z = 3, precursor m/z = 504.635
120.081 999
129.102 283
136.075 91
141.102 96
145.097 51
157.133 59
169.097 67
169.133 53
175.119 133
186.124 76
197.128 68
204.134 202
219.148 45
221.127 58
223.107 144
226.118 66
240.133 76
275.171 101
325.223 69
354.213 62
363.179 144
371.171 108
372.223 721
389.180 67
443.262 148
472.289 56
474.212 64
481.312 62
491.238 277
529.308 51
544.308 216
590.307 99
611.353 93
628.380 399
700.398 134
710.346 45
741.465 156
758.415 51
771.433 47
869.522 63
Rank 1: KPVVGFIAGVTAPAGK, probability 0.99
Mods: none
Chemical formula: C71H118N18O18
Calculated mass: 1510.8871 Da
Matched intensity: 73%
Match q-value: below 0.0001
Organism: Bordetella bronchiseptica
Order not shown by the fragments: K1-V3, V4-G5, G15-K16
What each peak is:
204.134,y2
275.171,y3
372.223,y4
443.262,y5
544.308,y6
700.398,y8
771.433,y9
325.223,b3
481.312,b5
628.380,b6
741.465,b7
869.522,b9
129.102,y1-H2O
186.124,y2-H2O
354.213,y4-H2O
611.353,b6-NH3
141.102,internal AP-CO
169.097,internal AP
169.133,internal PV-CO
197.128,internal PV
226.118,internal PAG
240.133,internal APA
120.081,Imm-F

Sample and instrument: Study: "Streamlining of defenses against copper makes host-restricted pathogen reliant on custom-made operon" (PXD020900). Species: Bordetella bronchiseptica. Sample details: material: cells; medium: Stainer-Scholte medium. Protein cleavage by trypsin. Instrument | Q Exactive.